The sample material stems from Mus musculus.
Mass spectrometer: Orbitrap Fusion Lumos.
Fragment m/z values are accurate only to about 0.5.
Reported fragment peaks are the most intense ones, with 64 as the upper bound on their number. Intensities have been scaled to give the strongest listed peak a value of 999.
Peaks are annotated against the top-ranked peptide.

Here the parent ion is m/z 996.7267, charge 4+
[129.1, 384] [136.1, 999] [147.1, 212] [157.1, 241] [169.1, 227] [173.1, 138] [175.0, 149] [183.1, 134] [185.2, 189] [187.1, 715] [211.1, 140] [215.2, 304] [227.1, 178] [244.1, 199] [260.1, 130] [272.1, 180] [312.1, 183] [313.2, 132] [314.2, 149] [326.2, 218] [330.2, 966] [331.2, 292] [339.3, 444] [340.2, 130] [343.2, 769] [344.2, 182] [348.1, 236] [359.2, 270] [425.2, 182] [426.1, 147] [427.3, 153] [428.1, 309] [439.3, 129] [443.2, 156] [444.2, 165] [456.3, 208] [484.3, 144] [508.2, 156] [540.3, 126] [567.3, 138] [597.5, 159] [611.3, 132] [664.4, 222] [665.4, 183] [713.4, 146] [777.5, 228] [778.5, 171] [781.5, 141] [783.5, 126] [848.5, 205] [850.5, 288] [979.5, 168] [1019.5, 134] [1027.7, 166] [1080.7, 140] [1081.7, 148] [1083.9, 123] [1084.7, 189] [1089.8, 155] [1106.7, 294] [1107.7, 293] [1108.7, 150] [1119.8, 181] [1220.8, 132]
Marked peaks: y1 at 147.1 | y3 at 343.2 | y4 at 456.3 | y6 at 713.4 | y7 at 850.5 | y8 at 979.5 | b2 at 215.2 | b3 at 330.2 | b4 at 443.2 | b5 at 540.3 | b7 at 781.5 | b10 at 1106.7 | b21^2 at 1089.8 | y1-H2O at 129.1 | y3-NH3 at 326.2 | y4-NH3 at 439.3 | y18-H3PO4^2 at 1027.7 | b3-H2O at 312.1 | a2 at 187.1 | y9 or b21-H2O^2 at 1080.7
Candidate: TLDLPLKPEVLASDGVALESEDEEDS[Phospho]ATEHQELPVK (uncertain, 60%) or TLDLPLKPEVLASDGVALES[Phospho]EDEEDSATEHQELPVK (outside chance, 25%) or TLDLPLKPEVLASDGVALESEDEEDSAT[Phospho]EHQELPVK (outside chance, 5%)
Protein: Testis-expressed protein 2 (Tex2, Q6ZPJ0); Residues: 437-472; Taxon: Mus musculus; Measured neutral mass: 3982.878 Da